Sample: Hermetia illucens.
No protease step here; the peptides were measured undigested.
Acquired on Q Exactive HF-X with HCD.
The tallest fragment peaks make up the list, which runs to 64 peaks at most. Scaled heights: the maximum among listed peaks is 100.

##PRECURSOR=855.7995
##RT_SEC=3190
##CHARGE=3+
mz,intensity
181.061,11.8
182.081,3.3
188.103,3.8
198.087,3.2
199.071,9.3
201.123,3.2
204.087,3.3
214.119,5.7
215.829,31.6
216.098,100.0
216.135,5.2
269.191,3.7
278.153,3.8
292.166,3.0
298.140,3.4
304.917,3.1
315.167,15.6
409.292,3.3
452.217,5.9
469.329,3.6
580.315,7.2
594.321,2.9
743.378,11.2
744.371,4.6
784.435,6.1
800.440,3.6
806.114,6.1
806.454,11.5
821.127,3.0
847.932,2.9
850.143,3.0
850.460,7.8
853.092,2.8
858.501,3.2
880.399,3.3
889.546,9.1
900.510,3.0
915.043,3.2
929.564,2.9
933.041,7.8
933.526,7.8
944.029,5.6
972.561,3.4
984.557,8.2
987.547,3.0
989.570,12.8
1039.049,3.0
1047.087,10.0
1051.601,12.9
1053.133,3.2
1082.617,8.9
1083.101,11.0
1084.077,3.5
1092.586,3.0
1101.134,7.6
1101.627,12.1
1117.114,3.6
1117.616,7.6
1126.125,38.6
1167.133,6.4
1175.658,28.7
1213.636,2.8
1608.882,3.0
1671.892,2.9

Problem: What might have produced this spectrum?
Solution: SQVSADLGNRLAQQLKIYKSSKM (99%)

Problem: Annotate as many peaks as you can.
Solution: 188.103 a(2)+, 198.087 b(2)-H2O+, 199.071 b(2)-NH3+, 216.098 b(2)+, 216.135 int(KS), 278.153 y(2)+, 292.166 int(YK), 298.140 b(3)-NH3+, 315.167 b(3)+, 452.217 y(4)+, 580.315 y(5)+, 743.378 y(6)+, 933.041 y(16)++, 984.557 y(8)+, 989.570 y(17)++, 1047.087 y(18)++, 1082.617 y(19)++, 1092.586 b(20)-NH3++, 1117.114 y(20)-H2O++, 1117.616 y(20)-NH3++, 1126.125 y(20)++, 1167.133 y(21)-NH3++, 1175.658 y(21)++

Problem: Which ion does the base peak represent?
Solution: m/z 216.098 is labelled b(2)+, which refers to the first 2 residues (SQ), charge 1+.

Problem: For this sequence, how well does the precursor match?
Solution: The m/z should be 855.7988 in theory, so the error is +0.9 ppm.

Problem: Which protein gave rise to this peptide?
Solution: Catalase (HERILL_LOCUS5383, A0A7R8UKG1), residues 483 to 505.